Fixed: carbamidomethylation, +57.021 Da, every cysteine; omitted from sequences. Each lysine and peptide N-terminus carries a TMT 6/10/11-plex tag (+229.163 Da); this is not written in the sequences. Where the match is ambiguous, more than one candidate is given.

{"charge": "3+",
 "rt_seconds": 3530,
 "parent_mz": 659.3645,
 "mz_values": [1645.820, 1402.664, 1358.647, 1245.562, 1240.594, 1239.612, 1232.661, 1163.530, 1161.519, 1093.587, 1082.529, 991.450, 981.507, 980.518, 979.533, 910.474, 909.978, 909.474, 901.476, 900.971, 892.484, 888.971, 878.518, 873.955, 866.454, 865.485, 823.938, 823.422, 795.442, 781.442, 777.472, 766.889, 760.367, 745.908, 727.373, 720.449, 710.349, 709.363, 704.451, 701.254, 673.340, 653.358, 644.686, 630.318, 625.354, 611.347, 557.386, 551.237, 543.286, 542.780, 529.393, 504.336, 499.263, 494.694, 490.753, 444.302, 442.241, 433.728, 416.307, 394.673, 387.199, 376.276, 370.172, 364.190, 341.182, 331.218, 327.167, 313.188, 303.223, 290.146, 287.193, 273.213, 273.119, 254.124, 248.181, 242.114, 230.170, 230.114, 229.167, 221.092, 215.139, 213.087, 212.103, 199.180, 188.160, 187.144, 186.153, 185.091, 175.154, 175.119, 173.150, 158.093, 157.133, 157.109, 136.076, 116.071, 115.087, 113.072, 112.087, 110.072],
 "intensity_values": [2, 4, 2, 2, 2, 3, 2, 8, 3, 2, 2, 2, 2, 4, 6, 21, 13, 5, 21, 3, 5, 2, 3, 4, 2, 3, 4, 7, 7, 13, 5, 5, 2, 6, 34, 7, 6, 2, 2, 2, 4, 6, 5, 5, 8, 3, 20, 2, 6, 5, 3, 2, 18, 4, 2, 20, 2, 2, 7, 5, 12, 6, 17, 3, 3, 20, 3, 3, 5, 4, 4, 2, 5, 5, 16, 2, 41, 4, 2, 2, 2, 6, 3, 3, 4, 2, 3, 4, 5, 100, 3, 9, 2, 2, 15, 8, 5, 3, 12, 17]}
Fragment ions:
- imm R-17, 112.087
- imm Y, 136.076
- y1-18, 157.109
- y1-17, 158.093
- y1, 175.119
- int(PS), 185.091
- int(PD), 213.087
- int(YG), 221.092
- whole tag, 230.170
- int(PSG), 242.114
- y2-17, 273.119
- y2, 290.146
- a1, 303.223
- b1, 331.218
- int(PSGV), 341.182
- y7^2, 364.190
- y3-17, 370.172
- y3, 387.199
- a2, 416.307
- y8-17^2, 433.728
- y8^2, 442.241
- b2, 444.302
- y9-17^2, 490.753
- y9^2, 499.263
- a3, 529.393
- y5, 543.286
- b3, 557.386
- b9^2, 625.354
- y6, 630.318
- precursor-18^3, 653.358
- y7-18, 709.363
- y13^2, 710.349
- b4, 720.449
- y7, 727.373
- b12^2, 745.908
- y14^2, 766.889
- b5, 777.472
- b13^2, 795.442
- y8-17, 866.454
- b6, 878.518
- b15-18^2, 892.484
- b15^2, 901.476
- y12-17, 1239.612
- y13-17, 1402.664
Plausible peptides:
1. TIIYGTTNRPSGVPDR, 0.99
PTMs: only the fixed ones
Elemental formula: C83[13C]4H143N24[15N]O27
Theoretical neutral mass: 1975.0690 Da
Error: +1.4 ppm
Intensity explained: 65%
Bonds covered: 15 of 15
Protein match: Ig lamda chain variable region (A0A6B9SED3)
Location: 49-64

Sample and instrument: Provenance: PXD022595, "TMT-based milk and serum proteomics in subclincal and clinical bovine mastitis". The biological source of the sample is Bos taurus. Sample conditions: material: serum. Digest: trypsin. MS used: Q Exactive.